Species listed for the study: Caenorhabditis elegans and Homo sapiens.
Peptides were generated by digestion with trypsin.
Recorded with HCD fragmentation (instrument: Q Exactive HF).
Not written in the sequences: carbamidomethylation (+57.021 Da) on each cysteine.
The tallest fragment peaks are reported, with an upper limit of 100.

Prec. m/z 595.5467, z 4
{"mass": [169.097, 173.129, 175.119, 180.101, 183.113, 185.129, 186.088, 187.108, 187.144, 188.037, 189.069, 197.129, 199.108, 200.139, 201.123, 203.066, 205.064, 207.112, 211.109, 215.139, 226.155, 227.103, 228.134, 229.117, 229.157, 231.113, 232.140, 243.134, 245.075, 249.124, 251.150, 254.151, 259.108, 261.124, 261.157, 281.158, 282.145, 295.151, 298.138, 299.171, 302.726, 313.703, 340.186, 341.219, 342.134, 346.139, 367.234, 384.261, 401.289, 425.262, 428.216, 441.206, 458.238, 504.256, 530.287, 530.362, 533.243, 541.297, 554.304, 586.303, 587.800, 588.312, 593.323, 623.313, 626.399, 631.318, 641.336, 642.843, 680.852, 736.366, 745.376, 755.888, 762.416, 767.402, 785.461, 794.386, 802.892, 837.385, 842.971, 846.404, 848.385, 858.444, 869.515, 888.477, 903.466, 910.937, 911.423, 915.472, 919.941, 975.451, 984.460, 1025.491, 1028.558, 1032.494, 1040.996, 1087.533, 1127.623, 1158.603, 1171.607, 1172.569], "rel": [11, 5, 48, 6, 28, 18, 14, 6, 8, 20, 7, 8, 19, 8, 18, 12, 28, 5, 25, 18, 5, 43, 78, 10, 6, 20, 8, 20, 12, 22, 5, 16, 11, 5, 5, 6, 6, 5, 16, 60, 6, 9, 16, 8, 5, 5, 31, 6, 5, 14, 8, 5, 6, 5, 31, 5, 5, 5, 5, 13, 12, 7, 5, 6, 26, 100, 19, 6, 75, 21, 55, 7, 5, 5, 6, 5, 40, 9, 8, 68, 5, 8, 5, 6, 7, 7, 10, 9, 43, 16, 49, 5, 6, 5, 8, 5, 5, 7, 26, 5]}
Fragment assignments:
- y1 +R, 175.119
- y3 +LH, 425.262
- y4 +E, 554.304
- y5 +S, 641.336
- y7 +VY, 903.466
- y8²⁺ +R, 530.287
- y9²⁺ +D, 587.800
- y10²⁺ +S, 631.318
- y11²⁺ +V, 680.852
- y12²⁺ +E, 745.376
- y13²⁺ +D, 802.892
- y14²⁺ +S, 846.404
- y15²⁺ +F, 919.941
- y16²⁺ +E, 984.460
- y17²⁺ +I, 1040.996
- b2 +LN, 228.134
- b3 +A, 299.171
- b5 +IE, 541.297
- y2-NH3, 295.151
- y12-H2O²⁺, 736.366
- y15-H2O²⁺, 910.937
- y15-NH3²⁺, 911.423
- y16-H2O²⁺, 975.451
- y17-NH3²⁺, 1032.494
- b2-NH3, 211.109
- b3-H2O, 281.158
- b3-NH3, 282.145
- b18-H2O²⁺, 1025.491
- a2, 200.139
- internal VS-H2O, 169.097
- internal AI, 185.129
- internal NA, 186.088
- internal VS, 187.108
- internal EV-CO, 201.123
- internal SD, 203.066
- internal IE-CO, 215.139
- internal EV, 229.117
- internal IE, 243.134
- internal DE, 245.075
- internal LH, 251.150
- internal NAIE, 428.216
- internal VSDR, 458.238
Interpretation: LNAIEFSDEVSDRVYSELHR
Certainty: almost certain, 99%
Modifications: none
Formula: C103H159N29O36
Monoisotopic mass: 2378.1503 Da
Intensity explained: 62%
Backbone bonds with an ion: 16 of 19
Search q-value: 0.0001
Protein: Lon protease homolog 2, peroxisomal (lonp-2, Q9XW87)
Position in protein: 238-257
Precursor neutral mass: 2378.158 Da